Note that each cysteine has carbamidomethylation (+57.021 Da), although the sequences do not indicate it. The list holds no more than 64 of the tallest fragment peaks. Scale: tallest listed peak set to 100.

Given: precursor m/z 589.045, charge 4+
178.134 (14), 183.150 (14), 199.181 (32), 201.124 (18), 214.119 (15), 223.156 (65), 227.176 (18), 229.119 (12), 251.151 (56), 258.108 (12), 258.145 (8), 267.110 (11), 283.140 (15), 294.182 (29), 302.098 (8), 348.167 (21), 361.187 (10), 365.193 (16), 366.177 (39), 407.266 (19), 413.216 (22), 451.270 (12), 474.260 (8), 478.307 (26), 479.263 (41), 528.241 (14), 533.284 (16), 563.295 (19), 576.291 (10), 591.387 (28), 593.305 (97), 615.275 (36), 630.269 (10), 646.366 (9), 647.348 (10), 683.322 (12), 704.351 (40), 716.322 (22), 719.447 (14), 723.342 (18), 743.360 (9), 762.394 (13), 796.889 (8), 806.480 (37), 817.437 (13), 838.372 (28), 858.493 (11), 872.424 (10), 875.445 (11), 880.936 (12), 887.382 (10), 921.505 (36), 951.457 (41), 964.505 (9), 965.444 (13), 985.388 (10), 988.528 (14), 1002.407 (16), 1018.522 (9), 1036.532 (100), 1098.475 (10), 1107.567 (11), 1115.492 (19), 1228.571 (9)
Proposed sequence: HIDINPANIHILDGNTSDHEK [confident]
Intensity explained: 56%
Backbone bonds with an ion: 16 of 20
Measured neutral mass: 2352.151 Da
Order taken from the database: H1-I2, P6-A7, H19-K21
Ion assignments:
178.134 14 none
183.150 14 none
199.181 32 IL-CO internal
201.124 18 ID-CO internal
214.119 15 none
223.156 65 a2
227.176 18 IL internal
229.119 12 ID internal
251.151 56 b2
258.108 12 none
258.145 8 y2-H2O
267.110 11 HE internal
283.140 15 NPA internal
294.182 29 none
302.098 8 none
348.167 21 b3-H2O
361.187 10 none
365.193 16 NIH internal
366.177 39 b3
407.266 19 none
413.216 22 y3
451.270 12 a4
474.260 8 none
478.307 26 none
479.263 41 b4
528.241 14 y4
533.284 16 PANIH internal
563.295 19 b10++
576.291 10 none
591.387 28 none
593.305 97 b5
615.275 36 y5
630.269 10 none
646.366 9 PANIHI internal
647.348 10 none
683.322 12 y12++
704.351 40 none
716.322 22 y6
719.447 14 none
723.342 18 none
743.360 9 none
762.394 13 b14++
796.889 8 y14++
806.480 37 none
817.437 13 none
838.372 28 none
858.493 11 none
872.424 10 y16-NH3++
875.445 11 b8
880.936 12 y16++
887.382 10 y8
921.505 36 none
951.457 41 none
964.505 9 none
965.444 13 none
985.388 10 y9-NH3
988.528 14 b9
1002.407 16 y9
1018.522 9 none
1036.532 100 none
1098.475 10 y10-NH3
1107.567 11 b10-H2O
1115.492 19 y10
1228.571 9 y11

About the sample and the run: Digestion: trypsin. Method used for fragmentation: HCD.